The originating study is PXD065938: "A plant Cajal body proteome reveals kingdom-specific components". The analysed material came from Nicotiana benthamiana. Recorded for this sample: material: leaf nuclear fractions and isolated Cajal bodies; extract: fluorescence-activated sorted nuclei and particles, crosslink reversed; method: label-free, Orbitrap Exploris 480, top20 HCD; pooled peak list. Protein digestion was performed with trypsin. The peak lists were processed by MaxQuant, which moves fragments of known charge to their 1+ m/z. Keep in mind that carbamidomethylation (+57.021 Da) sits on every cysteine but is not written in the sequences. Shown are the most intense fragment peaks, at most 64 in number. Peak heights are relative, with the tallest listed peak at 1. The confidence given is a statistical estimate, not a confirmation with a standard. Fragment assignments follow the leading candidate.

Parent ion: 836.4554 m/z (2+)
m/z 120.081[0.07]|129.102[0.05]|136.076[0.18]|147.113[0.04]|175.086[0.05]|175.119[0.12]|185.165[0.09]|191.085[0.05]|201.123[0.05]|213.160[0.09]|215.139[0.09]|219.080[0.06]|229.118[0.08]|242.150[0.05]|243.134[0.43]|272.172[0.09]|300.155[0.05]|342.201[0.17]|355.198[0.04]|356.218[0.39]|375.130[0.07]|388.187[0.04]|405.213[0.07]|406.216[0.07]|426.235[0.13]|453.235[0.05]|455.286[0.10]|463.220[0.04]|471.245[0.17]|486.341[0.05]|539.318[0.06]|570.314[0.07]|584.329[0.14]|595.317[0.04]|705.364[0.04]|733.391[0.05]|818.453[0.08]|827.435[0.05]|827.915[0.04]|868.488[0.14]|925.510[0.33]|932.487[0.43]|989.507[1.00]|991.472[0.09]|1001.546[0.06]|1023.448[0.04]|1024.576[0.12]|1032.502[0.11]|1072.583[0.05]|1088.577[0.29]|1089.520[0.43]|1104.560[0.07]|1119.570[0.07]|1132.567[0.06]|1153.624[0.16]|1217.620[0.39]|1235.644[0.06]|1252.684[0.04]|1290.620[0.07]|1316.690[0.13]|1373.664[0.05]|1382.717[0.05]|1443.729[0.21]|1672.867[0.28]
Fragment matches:
y9	989.507
b2	243.134
y8	932.487
y11	1217.620
b3	356.218
y9-CH4SO	925.510
y10	1088.577
int ELV	342.201
int ELVE	471.245
y11-CH4SO	1153.624
y8-CH4SO	868.488
b5	584.329
y12	1316.690
y10-CH4SO	1024.576
y1	175.119
b4	455.286
a2	215.139
int LV-CO	185.165
int LV	213.160
int VE	229.118
b12-CH4SO	1235.644
int VE-CO	201.123
y4	486.341
y12-CH4SO	1252.684
Likeliest peptide: IELVEVGPSM[Oxidation]DLVVR (confidence 99%)
Calculated monoisotopic mass: 1670.8913 Da | Precursor mass error: +3.0 ppm | Bond coverage: 8 of 14 | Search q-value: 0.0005 | Observed mass: 1670.896 Da